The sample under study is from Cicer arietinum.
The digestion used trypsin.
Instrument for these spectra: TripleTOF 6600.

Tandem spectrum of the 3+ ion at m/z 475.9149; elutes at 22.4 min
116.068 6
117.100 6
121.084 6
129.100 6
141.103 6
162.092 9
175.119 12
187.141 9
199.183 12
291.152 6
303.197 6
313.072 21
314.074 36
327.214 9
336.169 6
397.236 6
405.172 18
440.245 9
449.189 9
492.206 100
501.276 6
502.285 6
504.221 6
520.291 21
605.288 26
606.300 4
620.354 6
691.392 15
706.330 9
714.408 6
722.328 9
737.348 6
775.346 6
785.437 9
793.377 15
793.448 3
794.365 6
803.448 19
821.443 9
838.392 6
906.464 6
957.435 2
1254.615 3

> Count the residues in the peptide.
Its length is 13 residues.

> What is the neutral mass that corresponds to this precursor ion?
Taking the proton mass 1.00728 off the m/z and then multiplying by 3 gives 1424.723 Da.

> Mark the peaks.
{"y1 +R": 175.119, "y3 +DD": 405.172, "y4 +S": 492.206, "y5 +I": 605.288, "y6 +T": 706.330, "y7 +S": 793.377, "y8 +I": 906.464, "b5": 520.291, "b8 +IST": 821.443, "y7-H2O": 775.346, "y9-H2O++": 501.276, "b5-H2O": 502.285, "b8-H2O": 803.448, "a2": 141.103, "PTH internal": 336.169}

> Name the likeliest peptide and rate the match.
APTHIISTISDDR
ID confidence: secure